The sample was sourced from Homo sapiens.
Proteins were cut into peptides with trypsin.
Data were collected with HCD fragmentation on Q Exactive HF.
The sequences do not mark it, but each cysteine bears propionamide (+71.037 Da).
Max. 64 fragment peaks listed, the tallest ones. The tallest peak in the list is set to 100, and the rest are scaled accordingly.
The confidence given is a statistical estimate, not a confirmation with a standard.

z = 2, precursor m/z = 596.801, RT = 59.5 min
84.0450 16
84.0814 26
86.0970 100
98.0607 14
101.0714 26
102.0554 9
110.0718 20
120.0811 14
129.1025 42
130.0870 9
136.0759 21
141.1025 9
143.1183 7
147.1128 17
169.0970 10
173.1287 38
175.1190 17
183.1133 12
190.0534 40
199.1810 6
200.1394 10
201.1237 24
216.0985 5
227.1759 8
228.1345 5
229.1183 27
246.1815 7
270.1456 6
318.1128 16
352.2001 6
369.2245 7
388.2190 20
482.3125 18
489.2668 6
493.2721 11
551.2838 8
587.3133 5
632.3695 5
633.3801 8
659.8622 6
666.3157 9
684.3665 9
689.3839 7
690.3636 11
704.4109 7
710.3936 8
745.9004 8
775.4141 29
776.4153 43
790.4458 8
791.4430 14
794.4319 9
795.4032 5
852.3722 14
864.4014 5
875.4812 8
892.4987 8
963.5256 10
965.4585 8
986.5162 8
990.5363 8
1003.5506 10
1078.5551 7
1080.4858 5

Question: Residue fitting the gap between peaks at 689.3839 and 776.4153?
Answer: Delta = 87.0314; match: serine (S) (residue mass 87.0320).

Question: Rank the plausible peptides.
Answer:
  [Acetyl]-M[Oxidation]QVSSLNEVK (99%)

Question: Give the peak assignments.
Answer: 84.05 [imm E-18]; 84.08 [imm K-17]; 86.10 [imm L/I]; 101.07 [imm Q]; 102.06 [imm E]; 129.10 [y1-18]; 130.09 [y1-17]; 147.11 [y1]; 190.05 [b1]; 246.18 [y2]; 318.11 [b2]; 489.27 [y4]; 493.27 [y9-18^2+]; 689.38 [y6]; 776.42 [y7]; 875.48 [y8]; 986.52 [y9-17]; 1003.55 [y9]

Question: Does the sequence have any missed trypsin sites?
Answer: No missed sites.